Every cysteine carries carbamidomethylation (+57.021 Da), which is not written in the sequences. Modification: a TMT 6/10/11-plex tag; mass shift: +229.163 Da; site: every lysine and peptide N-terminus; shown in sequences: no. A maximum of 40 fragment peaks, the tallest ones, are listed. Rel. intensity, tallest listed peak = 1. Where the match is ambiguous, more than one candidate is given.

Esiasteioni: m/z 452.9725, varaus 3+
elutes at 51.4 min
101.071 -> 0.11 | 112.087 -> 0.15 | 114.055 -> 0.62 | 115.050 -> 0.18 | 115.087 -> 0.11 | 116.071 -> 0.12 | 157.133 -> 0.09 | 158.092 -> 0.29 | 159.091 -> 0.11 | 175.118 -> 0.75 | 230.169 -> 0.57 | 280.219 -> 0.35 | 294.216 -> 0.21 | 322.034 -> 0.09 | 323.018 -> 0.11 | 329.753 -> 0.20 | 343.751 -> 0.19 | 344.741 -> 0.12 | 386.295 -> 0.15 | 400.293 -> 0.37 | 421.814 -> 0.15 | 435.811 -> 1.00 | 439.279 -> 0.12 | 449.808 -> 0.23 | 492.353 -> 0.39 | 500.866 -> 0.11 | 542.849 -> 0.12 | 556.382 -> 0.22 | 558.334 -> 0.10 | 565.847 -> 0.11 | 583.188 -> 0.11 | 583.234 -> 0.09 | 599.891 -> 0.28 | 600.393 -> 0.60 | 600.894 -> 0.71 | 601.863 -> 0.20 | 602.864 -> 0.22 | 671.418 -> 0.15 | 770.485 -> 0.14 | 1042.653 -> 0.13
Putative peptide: KVLALQAR (confidence 75%) or KVLAIQAR (confidence 25%)
Measured neutral mass: 1355.896 Da
Assigned peaks (top candidate):
ion	m/z
imm. Q	101.071
imm. R-17	112.087
y1-17	158.092
y1	175.118
tag ion	230.169
b1^2	294.216
b2^2	343.751
b3^2	400.293
b4^2	435.811
b5^2	492.353
b6^2	556.382
y5	558.334
y6	671.418
y7	770.485

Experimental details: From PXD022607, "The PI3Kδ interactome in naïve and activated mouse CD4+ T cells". The origin of the sample is Mus musculus. Proteins were subjected to digestion with trypsin. Precursors were fragmented using HCD; instrument: Q Exactive Plus.